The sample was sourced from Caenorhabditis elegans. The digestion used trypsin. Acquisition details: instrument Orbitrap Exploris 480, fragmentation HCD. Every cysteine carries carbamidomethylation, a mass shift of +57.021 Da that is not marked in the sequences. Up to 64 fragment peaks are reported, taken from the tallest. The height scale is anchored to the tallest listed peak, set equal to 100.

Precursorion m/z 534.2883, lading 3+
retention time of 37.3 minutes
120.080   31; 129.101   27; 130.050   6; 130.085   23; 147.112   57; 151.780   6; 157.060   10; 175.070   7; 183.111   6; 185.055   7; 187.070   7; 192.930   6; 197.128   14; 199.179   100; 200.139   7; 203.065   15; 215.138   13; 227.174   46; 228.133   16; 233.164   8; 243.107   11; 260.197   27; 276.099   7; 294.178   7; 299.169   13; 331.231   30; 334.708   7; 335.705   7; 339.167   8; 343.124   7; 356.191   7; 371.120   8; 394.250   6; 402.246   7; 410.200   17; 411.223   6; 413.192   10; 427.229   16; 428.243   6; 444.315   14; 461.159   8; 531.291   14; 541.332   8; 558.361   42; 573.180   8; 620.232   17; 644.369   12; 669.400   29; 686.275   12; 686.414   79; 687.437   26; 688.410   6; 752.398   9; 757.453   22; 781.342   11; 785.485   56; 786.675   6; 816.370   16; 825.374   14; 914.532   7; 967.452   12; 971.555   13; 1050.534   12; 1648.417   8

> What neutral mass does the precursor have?
Applying (m/z − 1.00728) × 3 yields 1599.843 Da.

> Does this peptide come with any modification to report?
No, nothing to report.

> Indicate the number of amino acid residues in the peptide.
15 residues long.

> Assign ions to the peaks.
y1 (147.112) | y2 (260.197) | y3 (331.231) | y4 (444.315) | y5 (558.361) | y6 (686.414) | y7 (785.485) | y8 (914.532) | y9 (971.555) | b2 (227.174) | b8 (816.370) | y1-H2O (129.101) | y1-NH3 (130.085) | y5-NH3 (541.332) | y6-NH3 (669.400) | b4-H2O (411.223) | a2 (199.179) | int(SD-CO) (175.070) | int(SD-H2O) (185.055) | int(GE) (187.070) | int(VQ-CO) (200.139) | int(SD) (203.065) | int(VQ) (228.133) | int(QN) (243.107) | int(NLA) (299.169) | int(QNL) (356.191) | int(QNLA) (427.229)

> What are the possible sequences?
LLSDSNGEVQNLAIK
Assignment confidence: 99%